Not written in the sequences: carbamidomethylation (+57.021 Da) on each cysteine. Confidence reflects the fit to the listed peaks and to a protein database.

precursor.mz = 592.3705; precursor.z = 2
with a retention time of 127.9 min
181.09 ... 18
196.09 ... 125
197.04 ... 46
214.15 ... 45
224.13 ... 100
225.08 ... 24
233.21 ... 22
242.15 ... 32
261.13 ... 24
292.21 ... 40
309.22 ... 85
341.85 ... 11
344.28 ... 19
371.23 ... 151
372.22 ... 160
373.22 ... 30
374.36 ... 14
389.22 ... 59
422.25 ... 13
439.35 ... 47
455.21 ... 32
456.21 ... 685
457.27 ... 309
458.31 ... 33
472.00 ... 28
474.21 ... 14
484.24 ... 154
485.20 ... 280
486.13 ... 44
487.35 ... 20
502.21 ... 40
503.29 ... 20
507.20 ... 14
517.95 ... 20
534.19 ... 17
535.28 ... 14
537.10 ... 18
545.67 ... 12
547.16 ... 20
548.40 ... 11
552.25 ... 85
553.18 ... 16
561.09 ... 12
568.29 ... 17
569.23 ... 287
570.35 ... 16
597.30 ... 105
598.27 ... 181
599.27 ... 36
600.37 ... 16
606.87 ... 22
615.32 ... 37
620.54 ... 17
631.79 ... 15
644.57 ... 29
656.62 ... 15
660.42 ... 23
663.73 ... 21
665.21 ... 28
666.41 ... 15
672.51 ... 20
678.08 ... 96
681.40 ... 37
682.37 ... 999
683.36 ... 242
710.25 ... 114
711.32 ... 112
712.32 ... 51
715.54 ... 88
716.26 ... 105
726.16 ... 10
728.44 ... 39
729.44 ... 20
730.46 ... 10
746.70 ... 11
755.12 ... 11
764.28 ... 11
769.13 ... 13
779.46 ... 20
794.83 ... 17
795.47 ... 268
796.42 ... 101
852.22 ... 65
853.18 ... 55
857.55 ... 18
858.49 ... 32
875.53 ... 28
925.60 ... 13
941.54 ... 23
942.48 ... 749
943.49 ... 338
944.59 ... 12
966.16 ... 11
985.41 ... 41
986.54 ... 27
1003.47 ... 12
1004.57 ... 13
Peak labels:
- 214.15: a(2)
- 224.13: b(2)-H2O
- 242.15: b(2)
- 292.21: y(2)-NH3
- 309.22: y(2)
- 371.23: b(3)-H2O
- 372.22: b(3)-NH3
- 373.22: b(3)-NH3 M+1
- 389.22: b(3)
- 456.21: y(3)
- 484.24: b(4)-H2O
- 485.20: b(4)-NH3
- 486.13: b(4)-NH3 M+1
- 502.21: b(4)
- 552.25: y(4)-NH3
- 553.18: y(4)-NH3 M+1
- 569.23: y(4)
- 570.35: y(4) M+1
- 597.30: b(5)-H2O
- 598.27: b(5)-NH3
- 599.27: b(5)-NH3 M+1
- 615.32: b(5)
- 682.37: y(5)
- 683.36: y(5) M+1
- 728.44: b(6)
- 729.44: b(6) M+1
- 795.47: y(6)
- 796.42: y(6) M+1
- 858.49: b(7)-NH3
- 875.53: b(7)
- 942.48: y(7)
- 943.49: y(7) M+1
Top hit: QIFILLFQR(+6.02) (0.99)
Modifications: a heavy SILAC label on R9
Chemical formula: C52[13C]6H92N14O12
Theoretical neutral mass: 1182.7220 Da
Precursor error: +3.7 ppm
Intensity explained: 71%
Backbone bonds with an ion: 6 of 8
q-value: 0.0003
Source protein: Exportin-2 (CSE1L, P55060)
Location: 769-777
Measured neutral mass: 1182.726 Da

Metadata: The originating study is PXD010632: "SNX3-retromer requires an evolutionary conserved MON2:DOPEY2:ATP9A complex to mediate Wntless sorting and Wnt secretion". Source species: Homo sapiens. The sample: strain: RPE-1; material: cell lysate; extract: GFP nanotrap immunoprecipitation; silac channels: GFP (light), GFP-SNX3 (medium), GFP-SNX12 (heavy). Digested with trypsin. For these measurements the instrument was LTQ Orbitrap Velos and fragmentation was done by CID. Low-resolution MS/MS; allow 0.5 m/z on fragment masses.